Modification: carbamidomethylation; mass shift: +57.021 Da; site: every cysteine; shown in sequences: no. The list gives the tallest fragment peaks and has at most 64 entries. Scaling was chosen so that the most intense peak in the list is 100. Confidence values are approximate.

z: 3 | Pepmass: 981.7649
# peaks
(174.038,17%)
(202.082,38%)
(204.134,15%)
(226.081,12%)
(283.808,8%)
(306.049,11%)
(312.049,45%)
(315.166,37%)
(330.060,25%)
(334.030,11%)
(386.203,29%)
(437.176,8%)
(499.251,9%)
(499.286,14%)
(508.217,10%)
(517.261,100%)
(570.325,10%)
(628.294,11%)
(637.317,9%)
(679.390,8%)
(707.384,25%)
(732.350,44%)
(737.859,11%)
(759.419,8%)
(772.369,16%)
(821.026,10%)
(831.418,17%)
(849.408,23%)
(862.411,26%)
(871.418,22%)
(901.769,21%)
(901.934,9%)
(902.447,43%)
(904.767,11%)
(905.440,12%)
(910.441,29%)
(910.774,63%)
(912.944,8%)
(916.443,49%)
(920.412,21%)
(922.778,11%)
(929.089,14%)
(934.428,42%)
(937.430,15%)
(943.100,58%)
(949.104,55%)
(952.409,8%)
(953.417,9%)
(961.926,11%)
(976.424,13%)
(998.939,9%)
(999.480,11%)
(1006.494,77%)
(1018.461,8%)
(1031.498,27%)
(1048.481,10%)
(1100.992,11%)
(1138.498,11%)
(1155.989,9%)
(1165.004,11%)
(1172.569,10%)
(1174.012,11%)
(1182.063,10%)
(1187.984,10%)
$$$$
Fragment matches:
* 204.134 = y2 +GK
* 517.261 = y5 +PSE
* 732.350 = y7 +SQ
* 831.418 = y8 +V
* 1031.498 = y10 +EA
* 637.317 = y12²⁺ +NK
* 737.859 = y14²⁺ +SN
* 920.412 = y17²⁺ +PTS(+79.97)
* 202.082 = b2 +SN
* 315.166 = b3 +I
* 386.203 = b4 +A
* 499.286 = b5 +L
* 570.325 = b6 +A
* 707.384 = b7 +H
* 499.251 = y5-H2O
* 628.294 = y6-NH3
* 772.369 = y15-H3PO4²⁺
* 871.418 = y17-H3PO4²⁺
* 961.926 = y18-H3PO4²⁺
* 1138.498 = y21-H3PO4²⁺
* 1174.012 = y22-H3PO4²⁺
* 905.440 = b9-H2O
* 1006.494 = b10-H3PO4
* 1100.992 = b21-H3PO4²⁺
* 679.390 = a7
* 949.104 = p-H3PO4³⁺
Interpretation: SNIALAHSET(+79.97)PTS(+79.97)SNNKEAVSQPSEGK (0.50) or SNIALAHSET(+79.97)PTSS(+79.97)NNKEAVSQPSEGK (0.20) or SNIALAHS(+79.97)ETPTS(+79.97)SNNKEAVSQPSEGK (0.15) or SNIALAHS(+79.97)ETPTSS(+79.97)NNKEAVSQPSEGK (0.05)

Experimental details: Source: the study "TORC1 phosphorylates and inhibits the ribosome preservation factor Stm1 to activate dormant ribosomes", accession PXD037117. Species listed for the study: Saccharomyces cerevisiae and Homo sapiens. The sample: extract: phosphopeptides (Fe(III)-IMAC enrichment). MS instrument: Orbitrap Fusion Lumos.